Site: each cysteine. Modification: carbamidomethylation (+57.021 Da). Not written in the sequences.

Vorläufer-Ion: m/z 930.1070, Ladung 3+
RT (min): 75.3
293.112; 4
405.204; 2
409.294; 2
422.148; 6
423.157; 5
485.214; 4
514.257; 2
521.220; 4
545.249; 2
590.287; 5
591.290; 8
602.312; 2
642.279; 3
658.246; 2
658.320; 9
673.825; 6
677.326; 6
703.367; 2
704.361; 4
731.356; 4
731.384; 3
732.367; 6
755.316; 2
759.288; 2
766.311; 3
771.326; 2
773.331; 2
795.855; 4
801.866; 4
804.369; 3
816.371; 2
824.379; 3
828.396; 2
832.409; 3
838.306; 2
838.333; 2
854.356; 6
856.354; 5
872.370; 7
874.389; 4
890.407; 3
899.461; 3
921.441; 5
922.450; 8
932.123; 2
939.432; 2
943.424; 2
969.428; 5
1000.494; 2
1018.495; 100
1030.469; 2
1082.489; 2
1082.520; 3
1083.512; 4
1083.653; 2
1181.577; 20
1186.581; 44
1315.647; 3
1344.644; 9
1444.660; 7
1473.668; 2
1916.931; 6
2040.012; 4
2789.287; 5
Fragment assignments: 405.204: y4, 590.287: y6, 677.326: y7, 824.379: y8, 921.441: y9, 1018.495: y10, 1186.581: y12, 1315.647: y13, 658.320: y13++, 1444.660: y14, 804.369: y15++, 1916.931: y18, 642.279: b6, 771.326: b7, 872.370: b8, 969.428: b9, 1082.520: b10, 1181.577: b11, 1344.644: b12, 1473.668: b13, 1000.494: y10-H2O, 795.855: y15-NH3++, 854.356: b8-H2O, 293.112: internal-YE, 521.220: internal-VYEE, 731.356: internal-PLVYEE
Possible peptides:
1. INANNDETPLVYEEPAPPFSGQSNGK - firm, 99%
Chemical formula: C121H182N32O44 | Calculated mass: 2787.2988 Da | Precursor mass error: +0.1 ppm | Matched intensity: 68% | Cleavages seen: 15 of 25 | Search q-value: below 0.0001 | Source protein: Uncharacterized protein C589.06c (SPAC589.06c, Q9HDZ8) | Protein positions: 54-79

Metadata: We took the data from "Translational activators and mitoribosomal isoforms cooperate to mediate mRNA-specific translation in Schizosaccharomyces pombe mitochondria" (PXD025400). Taxon: Schizosaccharomyces pombe 927. Conditions of this sample: material: mitochondria; extract: anti-cMyc immunoprecipitate. The protease here was trypsin. The spectra were recorded on timsTOF Pro.